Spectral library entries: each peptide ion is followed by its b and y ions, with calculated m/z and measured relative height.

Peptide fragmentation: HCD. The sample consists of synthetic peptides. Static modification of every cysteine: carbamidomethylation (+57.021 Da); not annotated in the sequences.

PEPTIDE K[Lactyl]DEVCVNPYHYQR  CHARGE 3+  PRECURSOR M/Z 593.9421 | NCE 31
175.119 253 y1
272.634 6 b4++
302.154 78 y4++
303.178 105 y2
316.150 569 b2
383.685 44 y5++
432.212 494 y6++
445.193 411 b3
466.241 321 y3
489.233 158 y7++
507.732 4 b8++
538.767 91 y8++
544.261 256 b4
603.300 598 y4
618.783 12 y9++
766.363 174 y5
863.416 999 y6
977.459 430 y7
1076.527 149 y8
1236.558 7 y9

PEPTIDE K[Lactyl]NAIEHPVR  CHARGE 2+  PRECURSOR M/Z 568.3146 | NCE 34
175.119 487 y1
254.653 28 y4++
274.187 49 y2
315.166 553 b2
319.174 18 y5++
371.240 837 y3
375.716 26 y6++
386.203 688 b3
411.235 97 y7++
468.257 46 y8++
499.287 75 b4
508.299 872 y4
628.330 44 b5
637.342 835 y5
750.426 604 y6
765.389 115 b6
821.463 999 y7
935.506 721 y8
961.510 56 b8

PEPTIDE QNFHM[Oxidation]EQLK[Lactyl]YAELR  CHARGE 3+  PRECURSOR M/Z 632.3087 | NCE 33
175.119 255 y1
243.109 34 b2
288.203 331 y2
326.177 19 y5++
390.177 10 b3
402.161 62 b6++
417.246 123 y3
426.235 54 y6++
466.190 30 b7++
488.283 409 y4
522.732 8 b8++
527.236 21 b4
611.327 28 y9++
651.346 999 y5
674.271 15 b5
753.375 13 y11++
803.314 75 b6
851.462 496 y6
931.373 50 b7
964.546 200 y7
1044.457 195 b8
1092.605 30 y8
1221.647 33 y9

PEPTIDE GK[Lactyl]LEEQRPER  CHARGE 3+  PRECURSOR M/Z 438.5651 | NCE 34
175.119 135 y1
201.111 5 y3++
258.145 133 b2
279.161 12 y4++
304.162 6 y2
343.191 177 y5++
371.229 12 b3
401.214 126 y3
407.712 122 y6++
457.241 1 b7++
472.233 287 y7++
505.767 1 b8++
528.775 999 y8++
628.833 6 y9++
685.374 5 y5
814.417 6 y6
943.459 3 y7

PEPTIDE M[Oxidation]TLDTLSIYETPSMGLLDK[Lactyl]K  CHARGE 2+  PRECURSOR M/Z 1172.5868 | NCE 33
147.113 397 y1
249.090 405 b2
347.229 483 y2
362.174 138 b3
462.256 154 y3
477.201 284 b4
575.340 260 y4
578.249 87 b5
745.445 378 y6
778.365 115 b7
827.424 408 y14++
876.486 105 y7
963.518 147 y8
1060.571 999 y9
1161.618 225 y10
1290.661 158 y11
1453.724 429 y12
1653.840 250 y14

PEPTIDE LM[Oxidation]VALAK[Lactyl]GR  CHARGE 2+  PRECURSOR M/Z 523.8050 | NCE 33
175.119 72 y1
232.140 47 y2
261.127 463 b2
308.692 7 y5++
360.195 128 b3
431.232 47 b4
432.257 76 y3
467.263 13 y8++
503.294 282 y4
616.378 389 y5
687.415 644 y6
786.483 999 y7
933.519 41 y8

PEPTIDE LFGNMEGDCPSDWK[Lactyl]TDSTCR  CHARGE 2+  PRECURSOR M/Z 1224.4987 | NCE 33
175.119 989 y1
261.160 999 b2
318.181 413 b3
432.224 551 b4
563.265 312 b5
1925.768 340 b16

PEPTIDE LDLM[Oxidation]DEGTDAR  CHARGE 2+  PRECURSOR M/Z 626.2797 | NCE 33
175.119 158 y1
229.118 303 b2
246.156 744 y2
342.202 176 b3
361.183 63 y3
455.682 82 y8++
462.231 45 y4
489.238 44 b4
512.224 88 y9++
519.252 466 y5
604.265 23 b5
648.295 394 y6
763.322 999 y7
910.357 401 y8
1023.441 130 y9
1138.468 140 y10

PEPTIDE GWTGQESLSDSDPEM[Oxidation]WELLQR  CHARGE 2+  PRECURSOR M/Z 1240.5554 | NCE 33
175.119 593 y1
244.108 167 b2
303.178 340 y2
345.156 129 b3
416.262 348 y3
529.346 544 y4
658.388 339 y5
659.278 115 b6
844.468 375 y6
1217.598 999 y9
1332.625 133 y10
1419.657 282 y11
1621.716 275 y13
1734.800 133 y14